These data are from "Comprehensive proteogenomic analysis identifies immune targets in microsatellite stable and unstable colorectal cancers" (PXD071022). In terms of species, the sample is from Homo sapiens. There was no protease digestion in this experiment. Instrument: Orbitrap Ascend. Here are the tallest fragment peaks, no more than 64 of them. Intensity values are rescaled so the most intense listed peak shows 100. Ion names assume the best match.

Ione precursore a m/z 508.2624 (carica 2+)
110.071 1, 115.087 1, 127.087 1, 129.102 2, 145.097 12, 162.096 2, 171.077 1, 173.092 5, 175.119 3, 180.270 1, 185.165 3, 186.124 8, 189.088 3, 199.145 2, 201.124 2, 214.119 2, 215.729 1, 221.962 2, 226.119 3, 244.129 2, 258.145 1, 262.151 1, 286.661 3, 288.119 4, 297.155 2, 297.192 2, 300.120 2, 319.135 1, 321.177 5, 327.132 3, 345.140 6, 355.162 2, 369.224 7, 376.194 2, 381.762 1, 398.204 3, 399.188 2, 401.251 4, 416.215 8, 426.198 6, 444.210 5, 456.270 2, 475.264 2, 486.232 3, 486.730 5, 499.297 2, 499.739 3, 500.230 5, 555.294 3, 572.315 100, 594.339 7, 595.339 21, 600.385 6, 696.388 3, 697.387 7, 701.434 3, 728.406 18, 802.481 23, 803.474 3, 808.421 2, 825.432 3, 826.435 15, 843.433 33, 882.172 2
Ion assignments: 145.10 a2; 173.09 b2; 175.12 y1; 186.12 VN-CO internal; 214.12 VN internal; 262.15 y2; 286.66 y5²⁺; 288.12 b3; 327.13 b4-H2O; 345.14 b4; 376.19 y3; 398.20 PVNS internal; 416.22 a5; 426.20 b5-H2O; 444.21 b5; 475.26 y4; 555.29 y5-NH3; 572.32 y5; 728.41 y7; 843.43 y8
Proposed sequence: TADGVPVNSR
Assignment confidence: almost certain, 99%
Other possibilities: none close
Modifications: none; Calculated mass: 1014.5094 Da; Precursor error: +0.8 ppm; Explained intensity: 57%; Cleavages seen: 8 of 9; Source protein: Disco-interacting protein 2 homolog A (DIP2A, Q14689); Neutral mass: 1014.510 Da; Order taken from the database: T1-A2